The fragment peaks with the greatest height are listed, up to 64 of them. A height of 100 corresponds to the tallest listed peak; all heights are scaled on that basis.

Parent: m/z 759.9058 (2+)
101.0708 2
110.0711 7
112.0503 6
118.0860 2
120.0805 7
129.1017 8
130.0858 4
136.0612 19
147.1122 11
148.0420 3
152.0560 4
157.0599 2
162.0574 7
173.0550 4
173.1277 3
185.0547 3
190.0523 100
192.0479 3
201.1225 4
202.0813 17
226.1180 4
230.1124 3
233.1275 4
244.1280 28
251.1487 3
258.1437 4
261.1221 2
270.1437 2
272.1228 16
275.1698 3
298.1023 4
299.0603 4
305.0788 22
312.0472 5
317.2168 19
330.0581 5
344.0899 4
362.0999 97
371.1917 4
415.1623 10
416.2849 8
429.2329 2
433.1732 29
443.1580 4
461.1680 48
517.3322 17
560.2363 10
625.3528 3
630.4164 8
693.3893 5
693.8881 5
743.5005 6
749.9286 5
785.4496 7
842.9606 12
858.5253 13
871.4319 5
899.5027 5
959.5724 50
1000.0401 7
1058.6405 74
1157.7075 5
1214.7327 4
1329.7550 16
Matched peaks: 147.1122 y1, 317.2168 y3, 416.2849 y4, 517.3322 y5, 630.4164 y6, 743.5005 y7, 858.5253 y8, 959.5724 y9, 1058.6405 y10, 1157.7075 y11, 1214.7327 y12, 1329.7550 y13, 190.0523 b1, 305.0788 b2, 362.0999 b3, 461.1680 b4, 560.2363 b5, 129.1017 y1-18, 130.0858 y1-17, 298.1023 b3-64, 344.0899 b3-18, 443.1580 b4-18, 162.0574 a1, 433.1732 a4, 173.0550 int. DG, 173.1277 int. VT-28, 201.1225 int. VT, 258.1437 int. TVG, 272.1228 int. DGV, 371.1917 int. DGVV, 429.2329 int. VTDL
What it could be:
1. (ac)-M(ox)DGVVTDLITVGLK - 0.99
Modifications: acetylation on the N-terminus and oxidation on M1
Backbone bonds with an ion: 12 of 13
From protein: Polypyrimidine tract-binding protein 3 (PTBP3, O95758)
Residues: 1-14
Neutral mass: 1517.797 Da

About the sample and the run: The sample was taken from Homo sapiens. Proteins were digested with trypsin. Fragmentation was done with HCD.